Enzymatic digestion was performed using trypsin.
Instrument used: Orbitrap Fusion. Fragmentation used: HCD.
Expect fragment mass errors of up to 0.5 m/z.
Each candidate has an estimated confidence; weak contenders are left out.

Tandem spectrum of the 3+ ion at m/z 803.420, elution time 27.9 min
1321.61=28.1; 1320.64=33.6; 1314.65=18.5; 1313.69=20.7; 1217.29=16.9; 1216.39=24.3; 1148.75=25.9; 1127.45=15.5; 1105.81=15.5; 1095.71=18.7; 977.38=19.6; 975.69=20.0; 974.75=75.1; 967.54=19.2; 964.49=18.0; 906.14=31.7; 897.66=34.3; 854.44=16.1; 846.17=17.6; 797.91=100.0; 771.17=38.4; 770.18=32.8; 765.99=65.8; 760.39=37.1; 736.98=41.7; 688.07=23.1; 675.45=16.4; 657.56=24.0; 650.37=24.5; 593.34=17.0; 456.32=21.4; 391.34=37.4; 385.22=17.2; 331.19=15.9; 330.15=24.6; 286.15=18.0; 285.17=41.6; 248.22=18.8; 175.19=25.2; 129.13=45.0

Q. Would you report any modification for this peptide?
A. The answer is no.

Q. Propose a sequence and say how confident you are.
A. ISFLHQQLKGEYEELHAHTK
Confidence: 0.99

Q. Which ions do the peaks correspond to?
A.
248.22 → y2 +TK
385.22 → y3 +H
456.32 → y4 +A
593.34 → y5 +H
964.49 → y8 +EEL
1127.45 → y9 +Y
1313.69 → y11 +GE
657.56 → y11^2
906.14 → y15^2
974.75 → y16^2 +H
650.37 → y16^3
688.07 → y17^3 +L
736.98 → y18^3 +F
765.99 → y19^3 +S
854.44 → b7
967.54 → b8 +L
1095.71 → b9 +K
977.38 → b16^2
675.45 → b17^3 +A
129.13 → y1-H2O
330.15 → b3-H2O
1314.65 → y11 iso1

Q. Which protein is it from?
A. Protein Daple (Ccdc88c, Q6VGS5), residues 1252 to 1271; it is shared, with other genes numbering 1.